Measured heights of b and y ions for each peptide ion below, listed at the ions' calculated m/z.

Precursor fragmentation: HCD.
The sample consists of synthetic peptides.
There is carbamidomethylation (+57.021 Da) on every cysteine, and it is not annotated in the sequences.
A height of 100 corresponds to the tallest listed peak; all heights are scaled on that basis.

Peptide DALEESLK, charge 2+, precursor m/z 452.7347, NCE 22
147.113 / 4 = y1
187.071 / 54 = b2
260.197 / 2 = y2
300.155 / 12 = b3
347.229 / 5 = y3
359.703 / 38 = y6++
395.221 / 5 = y7++
429.198 / 3 = b4
476.271 / 17 = y4
558.241 / 1 = b5
605.314 / 77 = y5
645.273 / 1 = b6
718.398 / 100 = y6
789.435 / 2 = y7

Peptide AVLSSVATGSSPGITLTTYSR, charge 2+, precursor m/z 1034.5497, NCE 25
171.113 / 4 = b2
175.119 / 4 = y1
262.151 / 5 = y2
284.197 / 3 = b3
371.229 / 4 = b4
425.214 / 4 = y3
458.261 / 4 = b5
526.262 / 6 = y4
557.329 / 7 = b6
598.320 / 3 = y11++
627.310 / 10 = y5
628.366 / 7 = b7
729.414 / 8 = b8
740.394 / 5 = y6
756.389 / 3 = y15++
786.436 / 4 = b9
841.441 / 22 = y7
873.468 / 3 = b10
949.497 / 2 = y19++
960.500 / 5 = b11
1108.600 / 100 = y10
1195.632 / 12 = y11
1227.658 / 2 = b14
1282.664 / 13 = y12
1339.685 / 24 = y13
1440.733 / 19 = y14
1511.770 / 29 = y15
1610.838 / 5 = y16
1697.870 / 4 = y17

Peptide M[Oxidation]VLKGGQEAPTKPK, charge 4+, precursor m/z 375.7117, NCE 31
122.586 / 1 = y2++
147.113 / 34 = y1
244.166 / 99 = y2
247.111 / 6 = b2
285.684 / 61 = y5++
301.670 / 3 = b6++
321.203 / 3 = y6++
365.699 / 3 = b7++
372.261 / 26 = y3
430.221 / 4 = b8++
449.753 / 4 = y8++
473.308 / 30 = y4
506.775 / 9 = y10++
570.361 / 100 = y5
570.822 / 5 = y11++
641.398 / 9 = y6
730.392 / 5 = b7
770.441 / 5 = y7
1012.542 / 3 = y10

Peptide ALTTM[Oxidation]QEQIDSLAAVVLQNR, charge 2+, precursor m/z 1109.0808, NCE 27
175.119 / 8 = y1
185.128 / 2 = b2
286.176 / 3 = b3
289.162 / 21 = y2
387.224 / 3 = b4
417.220 / 34 = y3
530.305 / 80 = y4
534.259 / 6 = b5
629.373 / 100 = y5
662.318 / 8 = b6
728.441 / 38 = y6
791.360 / 11 = b7
799.478 / 42 = y7
870.516 / 47 = y8
915.973 / 4 = y16++
919.419 / 17 = b8
966.496 / 4 = y17++
983.600 / 13 = y9
1017.020 / 4 = y18++
1032.503 / 20 = b9
1070.632 / 25 = y10
1147.530 / 8 = b10
1185.659 / 62 = y11
1234.562 / 7 = b11
1298.743 / 29 = y12
1347.646 / 6 = b12
1418.683 / 7 = b13
1426.801 / 25 = y13
1489.720 / 6 = b14
1555.844 / 17 = y14
1588.789 / 9 = b15
1683.902 / 12 = y15
1687.857 / 4 = b16
1830.938 / 3 = y16